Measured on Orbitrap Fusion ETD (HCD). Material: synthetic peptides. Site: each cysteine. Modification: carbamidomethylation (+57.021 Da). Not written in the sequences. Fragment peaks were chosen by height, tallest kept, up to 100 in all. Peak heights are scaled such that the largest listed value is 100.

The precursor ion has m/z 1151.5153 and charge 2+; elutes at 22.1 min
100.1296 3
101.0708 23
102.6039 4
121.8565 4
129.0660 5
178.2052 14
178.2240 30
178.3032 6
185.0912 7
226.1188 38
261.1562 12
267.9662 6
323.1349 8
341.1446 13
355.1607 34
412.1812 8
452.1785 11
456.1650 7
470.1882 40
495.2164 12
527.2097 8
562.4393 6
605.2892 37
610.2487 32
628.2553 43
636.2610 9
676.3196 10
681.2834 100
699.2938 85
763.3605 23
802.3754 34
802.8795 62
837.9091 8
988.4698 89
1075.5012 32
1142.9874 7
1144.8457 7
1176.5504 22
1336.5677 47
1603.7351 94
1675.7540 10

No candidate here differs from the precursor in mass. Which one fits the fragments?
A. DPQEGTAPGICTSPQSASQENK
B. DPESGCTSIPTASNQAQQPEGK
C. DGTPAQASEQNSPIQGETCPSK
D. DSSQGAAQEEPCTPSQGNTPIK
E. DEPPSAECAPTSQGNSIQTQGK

Choice A, DPQEGTAPGICTSPQSASQENK. Number of matched b and y ions: 15 for A, 0 for B, 0 for C, 0 for D and 0 for E.

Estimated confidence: confident
Peak identities: 681.2834 b7-18 | 1603.7351 y15 | 988.4698 y9 | 699.2938 b7 | 802.8795 y15^2+ isotope | 1336.5677 y12 | 628.2553 b6 | 470.1882 b4 | 226.1188 internal-PQ | 605.2892 y5 | 355.1607 internal-PQE | 802.3754 y15^2+ | 610.2487 b6-18 | 1075.5012 y10 | 101.0708 Q immonium | 763.3605 y7 | 1176.5504 y11 | 341.1446 b3 | 261.1562 y2 | 452.1785 b4-18 | 676.3196 y6 | 323.1349 b3-18 | 412.1812 internal-PQEG | 527.2097 b5 | 185.0912 a2